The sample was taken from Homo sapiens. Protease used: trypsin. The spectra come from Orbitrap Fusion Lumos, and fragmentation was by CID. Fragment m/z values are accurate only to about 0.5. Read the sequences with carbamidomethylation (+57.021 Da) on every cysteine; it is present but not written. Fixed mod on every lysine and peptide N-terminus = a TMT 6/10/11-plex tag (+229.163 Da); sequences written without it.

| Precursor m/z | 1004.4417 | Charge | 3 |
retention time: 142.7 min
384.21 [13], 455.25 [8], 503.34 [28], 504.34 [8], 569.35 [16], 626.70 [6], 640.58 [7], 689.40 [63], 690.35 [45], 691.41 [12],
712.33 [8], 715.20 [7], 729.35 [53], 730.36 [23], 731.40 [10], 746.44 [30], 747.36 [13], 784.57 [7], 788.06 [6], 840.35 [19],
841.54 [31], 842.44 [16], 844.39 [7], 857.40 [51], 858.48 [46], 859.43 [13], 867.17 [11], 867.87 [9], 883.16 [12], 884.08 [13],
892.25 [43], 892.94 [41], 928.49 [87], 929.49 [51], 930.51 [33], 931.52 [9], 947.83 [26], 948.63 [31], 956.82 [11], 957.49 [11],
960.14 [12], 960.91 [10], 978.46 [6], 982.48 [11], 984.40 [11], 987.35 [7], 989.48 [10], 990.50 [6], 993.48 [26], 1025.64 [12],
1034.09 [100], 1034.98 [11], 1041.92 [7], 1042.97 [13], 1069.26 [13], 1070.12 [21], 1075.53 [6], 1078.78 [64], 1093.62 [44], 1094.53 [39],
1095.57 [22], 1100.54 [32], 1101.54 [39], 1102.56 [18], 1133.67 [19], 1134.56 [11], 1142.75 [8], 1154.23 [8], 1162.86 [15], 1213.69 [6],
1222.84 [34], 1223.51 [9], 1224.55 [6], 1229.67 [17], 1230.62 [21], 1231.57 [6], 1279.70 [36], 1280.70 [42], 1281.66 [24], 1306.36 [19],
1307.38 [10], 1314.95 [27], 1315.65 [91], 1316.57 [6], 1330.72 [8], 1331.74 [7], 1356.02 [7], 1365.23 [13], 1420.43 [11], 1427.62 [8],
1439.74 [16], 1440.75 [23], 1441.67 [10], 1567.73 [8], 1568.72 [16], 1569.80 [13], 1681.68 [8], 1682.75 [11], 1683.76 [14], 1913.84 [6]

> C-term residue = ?
Residue: histidine (H).

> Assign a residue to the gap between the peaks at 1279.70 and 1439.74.
A gap of 160.04 fits cysteine (C) with carbamidomethylation, residue mass 160.03.

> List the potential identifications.
CIWGPSYWCQNTETAAQCNAVEH - 0.99

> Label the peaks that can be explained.
y3 at 384.21, y4 at 455.25, y5 at 569.35, y6 at 729.35, y7 at 857.40, y8 at 928.49, y10 at 1100.54, y11 at 1229.67, y12 at 1330.72, y15++ at 867.17, y16++ at 960.14, y19++ at 1133.67, b2 at 503.34, b3 at 689.40, b4 at 746.44, b7 at 1093.62, b8 at 1279.70, b9 at 1439.74, b10 at 1567.73, b10++ at 784.57, b11 at 1681.68, b11++ at 841.54, b12++ at 892.25, b13++ at 956.82, b20++ at 1314.95, y6-NH3 at 712.33, y7-NH3 at 840.35, y9-NH3 at 982.48, y13-NH3 at 1427.62, b7-H2O at 1075.53, b12-H2O++ at 883.16, b16-H2O++ at 1069.26, b2 iso1 at 504.34, y6 iso1 at 730.36, b4 iso1 at 747.36, y8 iso1 at 929.49, y12 iso1 at 1331.74

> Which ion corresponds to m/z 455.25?
You are looking at y4 at m/z 455.25, which corresponds to the last 4 residues (AVEH), charge 1+.